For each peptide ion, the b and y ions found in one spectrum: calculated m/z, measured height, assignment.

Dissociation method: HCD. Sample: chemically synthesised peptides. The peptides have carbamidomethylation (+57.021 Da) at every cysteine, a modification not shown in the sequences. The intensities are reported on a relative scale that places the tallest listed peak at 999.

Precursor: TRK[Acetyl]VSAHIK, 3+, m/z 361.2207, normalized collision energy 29
Mz 428.262 Int 999 [b3+]
Mz 555.325 Int 979 [y5+]
Mz 258.156 Int 480 [b2+]
Mz 214.634 Int 390 [b3++]
Mz 397.256 Int 350 [y3+]
Mz 468.293 Int 320 [y4+]
Mz 685.399 Int 300 [b6+]
Mz 260.197 Int 290 [y2+]
Mz 147.113 Int 240 [y1+]
Mz 278.166 Int 160 [y5++]
Mz 199.132 Int 150 [y3++]
Mz 527.330 Int 150 [b4+]
Mz 307.685 Int 130 [b5++]
Mz 411.733 Int 110 [b7++]
Mz 614.362 Int 100 [b5+]
Mz 490.804 Int 80 [y8++]
Mz 234.650 Int 70 [y4++]
Mz 654.393 Int 70 [y6+]
Mz 822.458 Int 60 [b7+]
Mz 343.203 Int 20 [b6++]
Mz 264.169 Int 10 [b4++]
Mz 327.700 Int 10 [y6++]
Mz 412.753 Int 10 [y7++]

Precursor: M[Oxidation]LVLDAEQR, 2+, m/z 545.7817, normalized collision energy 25
Mz 731.368 Int 999 [y6+]
Mz 360.195 Int 949 [b3+]
Mz 830.437 Int 649 [y7+]
Mz 261.127 Int 639 [b2+]
Mz 618.284 Int 420 [y5+]
Mz 503.257 Int 200 [y4+]
Mz 303.178 Int 100 [y2+]
Mz 473.279 Int 70 [b4+]
Mz 432.220 Int 60 [y3+]
Mz 943.521 Int 50 [y8+]
Mz 588.306 Int 40 [b5+]
Mz 175.119 Int 30 [y1+]
Mz 415.722 Int 20 [y7++]
Mz 366.188 Int 10 [y6++]

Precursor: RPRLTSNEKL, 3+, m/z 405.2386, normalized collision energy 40
Mz 413.238 Int 999 [b7++]
Mz 132.102 Int 394 [y1+]
Mz 477.759 Int 338 [b8++]
Mz 356.217 Int 253 [b6++]
Mz 205.635 Int 239 [b3++]
Mz 254.161 Int 239 [b2+]
Mz 260.197 Int 113 [y2+]
Mz 312.701 Int 98 [b5++]
Mz 541.807 Int 98 [b9++]
Mz 825.469 Int 84 [b7+]
Mz 711.426 Int 70 [b6+]
Mz 410.262 Int 42 [b3+]
Mz 262.177 Int 28 [b4++]
Mz 954.512 Int 28 [b8+]

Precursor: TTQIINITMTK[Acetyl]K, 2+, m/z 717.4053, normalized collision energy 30
Mz 990.565 Int 999 [y8+]
Mz 877.481 Int 849 [y7+]
Mz 650.354 Int 559 [y5+]
Mz 1103.649 Int 480 [y9+]
Mz 331.161 Int 460 [b3+]
Mz 444.245 Int 390 [b4+]
Mz 418.266 Int 250 [y3+]
Mz 549.307 Int 220 [y4+]
Mz 763.438 Int 210 [y6+]
Mz 1231.708 Int 180 [y10+]
Mz 317.218 Int 170 [y2+]
Mz 203.103 Int 130 [b2+]
Mz 147.113 Int 70 [y1+]
Mz 557.329 Int 70 [b5+]
Mz 616.358 Int 40 [y10++]
Mz 784.456 Int 40 [b7+]
Mz 671.372 Int 30 [b6+]
Mz 885.504 Int 20 [b8+]